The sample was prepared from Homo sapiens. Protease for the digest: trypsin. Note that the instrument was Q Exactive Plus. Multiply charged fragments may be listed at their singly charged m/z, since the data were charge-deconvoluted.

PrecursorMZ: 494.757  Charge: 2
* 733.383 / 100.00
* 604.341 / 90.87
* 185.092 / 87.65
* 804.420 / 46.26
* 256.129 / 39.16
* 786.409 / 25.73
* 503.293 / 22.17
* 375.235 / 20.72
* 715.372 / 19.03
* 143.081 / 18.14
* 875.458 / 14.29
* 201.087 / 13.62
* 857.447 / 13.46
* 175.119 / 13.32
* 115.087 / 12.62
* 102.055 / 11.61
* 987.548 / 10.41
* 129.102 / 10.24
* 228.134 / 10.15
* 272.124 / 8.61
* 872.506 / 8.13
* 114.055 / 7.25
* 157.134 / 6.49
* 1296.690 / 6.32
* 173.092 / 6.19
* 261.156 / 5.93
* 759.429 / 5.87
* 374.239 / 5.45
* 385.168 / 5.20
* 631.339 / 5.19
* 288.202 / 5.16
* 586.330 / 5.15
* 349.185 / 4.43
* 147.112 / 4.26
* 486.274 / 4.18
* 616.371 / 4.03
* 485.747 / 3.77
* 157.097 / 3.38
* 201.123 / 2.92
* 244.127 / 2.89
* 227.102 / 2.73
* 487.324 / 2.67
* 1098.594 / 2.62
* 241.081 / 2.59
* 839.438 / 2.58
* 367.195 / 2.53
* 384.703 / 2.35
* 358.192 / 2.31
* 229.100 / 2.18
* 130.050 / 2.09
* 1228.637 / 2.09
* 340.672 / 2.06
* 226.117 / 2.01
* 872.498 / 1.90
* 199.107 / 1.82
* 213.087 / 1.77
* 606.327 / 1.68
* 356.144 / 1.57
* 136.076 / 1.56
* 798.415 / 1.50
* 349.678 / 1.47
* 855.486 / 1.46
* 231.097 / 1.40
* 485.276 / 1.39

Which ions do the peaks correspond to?
175.12 = y1 | 288.20 = y2 | 375.24 = y3 | 503.29 = y4 | 604.34 = y5 | 733.38 = y6 | 367.20 = y6++ | 804.42 = y7 | 875.46 = y8 | 114.06 = b1 | 185.09 = b2 | 256.13 = b3 | 385.17 = b4 | 586.33 = y5-H2O | 715.37 = y6-H2O | 358.19 = y6-H2O++ | 786.41 = y7-H2O | 857.45 = y8-H2O | 157.10 = a2 | 228.13 = a3 | 485.75 = prec-H2O++ | 115.09 = int. AA-CO | 143.08 = int. AA | 173.09 = int. AE-CO | 201.09 = int. AE | 201.12 = int. SL | 213.09 = int. ET-H2O | 231.10 = int. ET | 272.12 = int. AAE | 102.06 = imm(E)

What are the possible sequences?
[Acetyl]-AAAETQSLR (very strong)